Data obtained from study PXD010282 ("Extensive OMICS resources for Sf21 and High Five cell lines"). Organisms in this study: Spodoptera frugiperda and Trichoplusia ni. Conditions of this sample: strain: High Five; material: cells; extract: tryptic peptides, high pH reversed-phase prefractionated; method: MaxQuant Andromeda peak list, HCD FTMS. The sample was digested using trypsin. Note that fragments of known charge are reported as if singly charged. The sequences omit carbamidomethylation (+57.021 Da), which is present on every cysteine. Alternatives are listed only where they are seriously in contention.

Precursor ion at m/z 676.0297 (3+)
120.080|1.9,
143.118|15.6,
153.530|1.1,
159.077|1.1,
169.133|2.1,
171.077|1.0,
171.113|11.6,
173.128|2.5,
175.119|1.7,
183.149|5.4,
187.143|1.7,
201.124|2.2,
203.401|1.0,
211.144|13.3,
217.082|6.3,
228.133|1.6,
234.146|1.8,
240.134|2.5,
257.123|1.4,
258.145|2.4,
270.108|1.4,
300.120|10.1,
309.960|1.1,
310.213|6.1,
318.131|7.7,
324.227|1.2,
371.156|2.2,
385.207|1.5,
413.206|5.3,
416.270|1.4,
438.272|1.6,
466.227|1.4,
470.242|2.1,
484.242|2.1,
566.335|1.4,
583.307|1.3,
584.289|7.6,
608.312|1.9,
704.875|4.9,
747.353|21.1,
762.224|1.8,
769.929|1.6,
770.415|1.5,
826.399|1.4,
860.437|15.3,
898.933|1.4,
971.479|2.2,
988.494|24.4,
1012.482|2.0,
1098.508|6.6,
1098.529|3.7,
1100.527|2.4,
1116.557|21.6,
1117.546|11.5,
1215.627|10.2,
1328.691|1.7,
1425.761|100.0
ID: VASETLPLVQQLYNSHAR, near certain, 99%
Calculated mass: 2025.0643 Da
Protein match: Uncharacterized protein LOC113494126 isoform X1 (LOC113494126, A0A7E5VIJ3)
Organism: Trichoplusia ni
Precursor neutral mass: 2025.067 Da
Assignments: 143.118 is a2, 159.077 is int AS, 171.113 is b2, 175.119 is y1, 183.149 is int LP-CO, 211.144 is int LP, 217.082 is int SE, 228.133 is int VQ, 240.134 is b3-H2O, 257.123 is int QQ, 258.145 is b3, 300.120 is int SET-H2O, 310.213 is int PLV, 318.131 is int SET, 324.227 is int LPL, 438.272 is int PLVQ, 470.242 is y4, 583.307 is b6-H2O, 584.289 is y5, 608.312 is y10²⁺, 704.875 is y12-NH3²⁺, 747.353 is y6, 769.929 is y13²⁺, 860.437 is y7, 971.479 is y8-NH3, 988.494 is y8, 1116.557 is y9, 1215.627 is y10, 1328.691 is y11, 1425.761 is y12